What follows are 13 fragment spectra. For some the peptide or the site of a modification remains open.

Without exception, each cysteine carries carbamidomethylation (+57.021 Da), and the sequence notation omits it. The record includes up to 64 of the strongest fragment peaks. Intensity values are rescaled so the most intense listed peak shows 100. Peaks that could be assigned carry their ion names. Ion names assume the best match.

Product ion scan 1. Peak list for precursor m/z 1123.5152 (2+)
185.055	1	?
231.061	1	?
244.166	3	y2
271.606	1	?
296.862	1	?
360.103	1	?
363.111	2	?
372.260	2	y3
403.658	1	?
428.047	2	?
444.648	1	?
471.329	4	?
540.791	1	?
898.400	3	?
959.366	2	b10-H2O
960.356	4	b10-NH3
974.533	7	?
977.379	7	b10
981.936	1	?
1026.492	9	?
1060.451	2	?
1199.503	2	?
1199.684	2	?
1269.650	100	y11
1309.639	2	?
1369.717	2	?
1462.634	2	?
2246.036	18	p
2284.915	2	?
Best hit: GDSDNSSSQVPPMLQDTDKPK, probability 60%
Precursor neutral mass: 2245.016 Da

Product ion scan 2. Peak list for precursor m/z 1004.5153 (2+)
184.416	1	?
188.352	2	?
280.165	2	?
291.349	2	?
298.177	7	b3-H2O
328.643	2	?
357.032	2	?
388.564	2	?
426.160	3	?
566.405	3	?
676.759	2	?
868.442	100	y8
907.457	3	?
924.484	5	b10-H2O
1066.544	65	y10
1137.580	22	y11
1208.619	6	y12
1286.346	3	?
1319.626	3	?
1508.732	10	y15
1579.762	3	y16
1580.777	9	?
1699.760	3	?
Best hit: LTTLANGEAAPTPPPDSEVK, probability 90%
Chemical formula: C87H142N22O32
Matched intensity: 84%
Precursor neutral mass: 2007.016 Da

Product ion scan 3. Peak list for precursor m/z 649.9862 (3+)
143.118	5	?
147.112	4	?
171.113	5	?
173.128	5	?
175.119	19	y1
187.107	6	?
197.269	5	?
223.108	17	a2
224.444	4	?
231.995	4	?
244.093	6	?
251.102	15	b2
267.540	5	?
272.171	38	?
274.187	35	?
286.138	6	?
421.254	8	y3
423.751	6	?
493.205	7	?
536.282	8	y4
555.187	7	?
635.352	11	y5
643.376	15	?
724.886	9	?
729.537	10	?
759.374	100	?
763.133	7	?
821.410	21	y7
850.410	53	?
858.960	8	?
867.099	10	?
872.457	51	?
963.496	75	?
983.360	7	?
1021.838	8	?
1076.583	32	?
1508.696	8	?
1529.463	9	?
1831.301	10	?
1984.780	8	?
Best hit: SYIQGYSLSQADVDVFR, probability 90%
Chemical formula: C87H130N22O29
Matched intensity: 15%
Precursor neutral mass: 1946.937 Da

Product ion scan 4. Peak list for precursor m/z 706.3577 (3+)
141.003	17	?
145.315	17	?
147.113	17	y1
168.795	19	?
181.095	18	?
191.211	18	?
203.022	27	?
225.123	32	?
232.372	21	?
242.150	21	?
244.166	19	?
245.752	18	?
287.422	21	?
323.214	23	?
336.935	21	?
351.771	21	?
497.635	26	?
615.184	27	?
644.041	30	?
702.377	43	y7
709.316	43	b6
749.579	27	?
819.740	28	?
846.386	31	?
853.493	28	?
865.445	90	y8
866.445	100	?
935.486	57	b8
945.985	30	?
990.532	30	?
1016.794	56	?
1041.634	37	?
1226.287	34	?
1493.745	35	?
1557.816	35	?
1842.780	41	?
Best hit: IDLDHDLIM[Oxidation]GIYQGAADLK, probability 90%
Chemical formula: C93H149N23O31S
Matched intensity: 22%
Precursor neutral mass: 2116.051 Da

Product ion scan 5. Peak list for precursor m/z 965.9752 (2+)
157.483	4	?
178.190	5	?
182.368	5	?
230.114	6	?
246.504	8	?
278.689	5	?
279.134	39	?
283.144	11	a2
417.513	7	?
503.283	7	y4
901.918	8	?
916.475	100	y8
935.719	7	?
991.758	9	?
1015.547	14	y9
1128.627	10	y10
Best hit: YFEEYALVGQDILENK, probability 90%
Chemical formula: C89H131N19O29
Matched intensity: 58%
Precursor neutral mass: 1929.936 Da

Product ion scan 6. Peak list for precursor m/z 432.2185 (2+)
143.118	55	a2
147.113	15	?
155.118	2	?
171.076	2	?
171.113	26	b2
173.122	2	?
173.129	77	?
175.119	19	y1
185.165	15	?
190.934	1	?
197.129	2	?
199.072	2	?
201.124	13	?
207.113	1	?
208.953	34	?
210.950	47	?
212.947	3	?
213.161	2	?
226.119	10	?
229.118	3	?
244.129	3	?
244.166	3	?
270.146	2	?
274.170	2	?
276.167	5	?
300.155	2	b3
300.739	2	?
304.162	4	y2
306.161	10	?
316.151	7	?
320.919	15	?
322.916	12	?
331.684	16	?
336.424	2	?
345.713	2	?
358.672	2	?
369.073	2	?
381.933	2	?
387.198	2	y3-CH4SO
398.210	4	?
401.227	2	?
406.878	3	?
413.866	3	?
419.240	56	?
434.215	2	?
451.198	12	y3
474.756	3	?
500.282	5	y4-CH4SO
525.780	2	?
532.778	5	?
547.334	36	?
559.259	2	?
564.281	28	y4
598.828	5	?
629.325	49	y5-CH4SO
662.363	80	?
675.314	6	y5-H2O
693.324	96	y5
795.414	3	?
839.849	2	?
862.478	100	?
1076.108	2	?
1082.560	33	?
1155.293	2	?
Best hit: AVELM[Oxidation]ER, probability 99%
Chemical formula: C35H62N10O13S
Matched intensity: 31%
Precursor neutral mass: 862.422 Da

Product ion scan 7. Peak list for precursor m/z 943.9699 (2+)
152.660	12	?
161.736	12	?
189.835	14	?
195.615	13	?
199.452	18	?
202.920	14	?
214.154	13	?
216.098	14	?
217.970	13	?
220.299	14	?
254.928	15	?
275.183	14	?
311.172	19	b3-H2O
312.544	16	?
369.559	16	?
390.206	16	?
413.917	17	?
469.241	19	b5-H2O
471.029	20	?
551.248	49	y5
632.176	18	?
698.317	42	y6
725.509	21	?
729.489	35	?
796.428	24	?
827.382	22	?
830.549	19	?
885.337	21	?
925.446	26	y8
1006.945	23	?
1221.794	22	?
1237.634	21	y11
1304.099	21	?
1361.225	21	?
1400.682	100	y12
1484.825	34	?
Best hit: VTQSAYAQIVQFGMSEK, probability 90%
Chemical formula: C83H131N21O27S
Matched intensity: 34%
Precursor neutral mass: 1885.925 Da

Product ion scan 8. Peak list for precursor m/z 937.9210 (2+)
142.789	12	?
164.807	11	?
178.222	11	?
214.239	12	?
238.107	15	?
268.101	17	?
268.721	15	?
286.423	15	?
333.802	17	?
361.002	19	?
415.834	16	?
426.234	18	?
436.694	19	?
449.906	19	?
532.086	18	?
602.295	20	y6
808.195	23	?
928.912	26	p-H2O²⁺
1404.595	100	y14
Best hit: QGTAIGSEEEEAAGESGPR, probability 60%
Precursor neutral mass: 1873.827 Da

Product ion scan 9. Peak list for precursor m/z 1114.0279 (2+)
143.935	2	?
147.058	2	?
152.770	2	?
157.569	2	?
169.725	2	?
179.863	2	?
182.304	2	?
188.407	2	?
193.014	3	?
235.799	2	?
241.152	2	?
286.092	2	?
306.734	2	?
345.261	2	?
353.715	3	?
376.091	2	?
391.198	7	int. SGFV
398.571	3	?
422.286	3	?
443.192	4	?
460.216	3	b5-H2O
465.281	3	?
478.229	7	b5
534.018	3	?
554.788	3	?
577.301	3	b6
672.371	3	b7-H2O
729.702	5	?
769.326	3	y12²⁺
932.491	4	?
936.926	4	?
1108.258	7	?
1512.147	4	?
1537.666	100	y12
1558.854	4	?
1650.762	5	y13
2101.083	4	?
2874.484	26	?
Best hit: VSSGFVIPSEFWVEEEEEK, probability 60%
Precursor neutral mass: 2226.041 Da

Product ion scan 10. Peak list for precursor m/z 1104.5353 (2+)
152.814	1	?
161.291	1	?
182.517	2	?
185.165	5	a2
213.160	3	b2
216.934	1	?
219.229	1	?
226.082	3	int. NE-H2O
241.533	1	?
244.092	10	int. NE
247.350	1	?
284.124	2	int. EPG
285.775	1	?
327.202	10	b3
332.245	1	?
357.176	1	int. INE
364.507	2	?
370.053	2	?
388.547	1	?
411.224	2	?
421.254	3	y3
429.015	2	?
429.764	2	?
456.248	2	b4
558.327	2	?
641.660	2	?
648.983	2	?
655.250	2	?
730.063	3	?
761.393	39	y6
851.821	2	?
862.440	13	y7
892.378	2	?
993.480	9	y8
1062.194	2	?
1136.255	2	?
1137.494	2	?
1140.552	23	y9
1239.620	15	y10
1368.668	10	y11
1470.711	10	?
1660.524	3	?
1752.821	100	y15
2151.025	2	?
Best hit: VINEPGETEVFMTPQDFVR, probability 99%
Chemical formula: C98H150N24O32S
Matched intensity: 81%
Precursor neutral mass: 2207.056 Da

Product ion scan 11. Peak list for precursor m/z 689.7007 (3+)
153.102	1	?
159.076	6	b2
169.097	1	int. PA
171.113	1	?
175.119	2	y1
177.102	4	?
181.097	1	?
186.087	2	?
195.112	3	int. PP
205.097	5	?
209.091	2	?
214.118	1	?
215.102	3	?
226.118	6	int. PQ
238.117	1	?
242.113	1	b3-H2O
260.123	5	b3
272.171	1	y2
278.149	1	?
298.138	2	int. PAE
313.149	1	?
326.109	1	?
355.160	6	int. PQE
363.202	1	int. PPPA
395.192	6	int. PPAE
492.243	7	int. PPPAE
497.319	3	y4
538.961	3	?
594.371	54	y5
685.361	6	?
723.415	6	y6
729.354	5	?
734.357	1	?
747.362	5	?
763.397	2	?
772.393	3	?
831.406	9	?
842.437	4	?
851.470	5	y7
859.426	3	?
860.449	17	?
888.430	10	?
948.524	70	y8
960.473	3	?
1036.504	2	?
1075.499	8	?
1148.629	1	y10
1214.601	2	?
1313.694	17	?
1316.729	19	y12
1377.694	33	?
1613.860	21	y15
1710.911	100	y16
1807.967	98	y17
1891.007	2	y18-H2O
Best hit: SATPPPAEPASLPQEPPKPR, probability 99%
Chemical formula: C92H147N25O29
Matched intensity: 73%
Precursor neutral mass: 2066.080 Da

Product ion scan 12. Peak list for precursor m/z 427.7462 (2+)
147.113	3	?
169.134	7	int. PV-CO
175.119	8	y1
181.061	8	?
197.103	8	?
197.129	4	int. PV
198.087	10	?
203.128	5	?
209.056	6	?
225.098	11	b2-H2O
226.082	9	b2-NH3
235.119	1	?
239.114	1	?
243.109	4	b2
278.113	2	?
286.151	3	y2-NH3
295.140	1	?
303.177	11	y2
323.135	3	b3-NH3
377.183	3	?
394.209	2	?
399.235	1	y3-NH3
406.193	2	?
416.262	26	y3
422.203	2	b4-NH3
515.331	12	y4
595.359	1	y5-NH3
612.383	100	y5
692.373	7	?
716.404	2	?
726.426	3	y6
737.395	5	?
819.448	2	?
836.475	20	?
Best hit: QNPVIQR, probability 99%
Chemical formula: C36H63N13O11
Matched intensity: 70%
Precursor neutral mass: 853.478 Da

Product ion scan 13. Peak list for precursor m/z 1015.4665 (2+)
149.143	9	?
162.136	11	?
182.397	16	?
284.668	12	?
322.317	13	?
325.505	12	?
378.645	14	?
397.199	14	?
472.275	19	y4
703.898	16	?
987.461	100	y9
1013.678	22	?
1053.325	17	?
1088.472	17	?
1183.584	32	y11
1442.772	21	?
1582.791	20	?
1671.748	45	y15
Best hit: ASLSPM[Oxidation]DEPVPDSESPVEK, probability 60%
Precursor neutral mass: 2028.918 Da

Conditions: Biological source: Mus musculus. The protease here was trypsin. Instrument: Q Exactive HF. Where isotope peaks gave a fragment's charge, it was converted to its singly charged m/z.